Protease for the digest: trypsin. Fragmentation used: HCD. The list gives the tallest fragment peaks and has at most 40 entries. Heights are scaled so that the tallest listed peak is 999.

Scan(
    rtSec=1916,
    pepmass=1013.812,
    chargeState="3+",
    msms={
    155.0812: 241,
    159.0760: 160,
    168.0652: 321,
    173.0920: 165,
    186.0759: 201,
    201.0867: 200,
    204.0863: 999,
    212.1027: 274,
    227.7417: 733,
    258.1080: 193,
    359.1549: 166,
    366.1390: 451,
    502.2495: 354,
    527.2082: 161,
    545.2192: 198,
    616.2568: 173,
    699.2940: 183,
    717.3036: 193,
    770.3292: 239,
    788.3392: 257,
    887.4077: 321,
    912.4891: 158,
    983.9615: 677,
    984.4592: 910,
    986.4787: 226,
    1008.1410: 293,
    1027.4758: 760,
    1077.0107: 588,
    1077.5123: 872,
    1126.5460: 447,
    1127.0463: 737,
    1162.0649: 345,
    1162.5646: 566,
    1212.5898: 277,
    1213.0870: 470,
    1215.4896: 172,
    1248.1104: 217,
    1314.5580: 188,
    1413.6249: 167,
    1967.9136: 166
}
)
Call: ASAEGEATAVVSPGVTQAVVEEHC(+57.02)ASPEEK
Confidence in the match: 0.90
Mods: carbamidomethylation on C24; Formula: C126H203N35O50S; Calculated monoisotopic mass: 3038.4139 Da; Bond coverage: 13 of 29; Measured neutral mass: 3038.414 Da; Stretches of unproven order: A1-S2, A3-E4, G5-E6, P13-A18, E21-S26, P27-K30
Peak annotations: y18²⁺ M+1 = 984.4592 | y20²⁺ M+1 = 1077.5123 | y19²⁺ = 1027.4758 | y21²⁺ M+1 = 1127.0463 | y18²⁺ = 983.9615 | y20²⁺ = 1077.0107 | y22²⁺ M+1 = 1162.5646 | y23²⁺ M+1 = 1213.0870 | y21²⁺ = 1126.5460 | y4 = 502.2495 | y22²⁺ = 1162.0649 | b10 = 887.4077 | precursor-NH3³⁺ = 1008.1410 | y23²⁺ = 1212.5898 | b3-H2O = 212.1027 | b9 = 788.3392 | int(PG) = 155.0812 | b9-H2O = 770.3292 | b11 = 986.4787 | y24²⁺ = 1248.1104 | int(AE) = 201.0867 | b6 = 545.2192 | int(AEG) = 258.1080 | b8 = 717.3036 | y11 = 1314.5580 | b8-H2O = 699.2940 | b7 = 616.2568 | y10 = 1215.4896 | y12 = 1413.6249 | b4 = 359.1549 | int(AT) = 173.0920 | b6-H2O = 527.2082 | b2 = 159.0760